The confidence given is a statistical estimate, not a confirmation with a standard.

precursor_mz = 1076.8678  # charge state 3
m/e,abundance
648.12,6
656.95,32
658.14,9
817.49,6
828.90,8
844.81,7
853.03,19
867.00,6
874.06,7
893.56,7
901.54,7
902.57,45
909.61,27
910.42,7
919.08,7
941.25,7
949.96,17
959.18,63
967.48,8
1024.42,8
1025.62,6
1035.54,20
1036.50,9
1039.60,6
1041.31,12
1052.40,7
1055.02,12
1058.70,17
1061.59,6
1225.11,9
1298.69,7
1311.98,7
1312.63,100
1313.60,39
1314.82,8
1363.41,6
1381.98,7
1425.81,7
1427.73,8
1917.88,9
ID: LAVAINDLMQSHFSEFLPYSNAYLEVEK
Confidence: fairly high
Modifications: none
Elemental formula: C148H222N34O45S
Backbone bonds with an ion: 7 of 27
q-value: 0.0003
Observed mass: 3227.582 Da
Matched peaks: [(656.95, "y11++"), (828.90, "b15++"), (844.81, "y21+++"), (893.56, "b16-H2O++"), (902.57, "b16++"), (949.96, "b17-H2O++"), (959.18, "b17++"), (1035.54, "y9-NH3"), (1036.50, "y9-NH3 M+1"), (1225.11, "b22++"), (1312.63, "y11"), (1313.60, "y11 M+1"), (1363.41, "b24++"), (1425.81, "y12"), (1427.73, "b25++"), (1917.88, "y16-H2O")]

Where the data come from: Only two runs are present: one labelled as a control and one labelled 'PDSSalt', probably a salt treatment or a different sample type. Digestion was done with trypsin. The fragments were produced by CID. Low-resolution MS/MS; allow 0.5 m/z on fragment masses.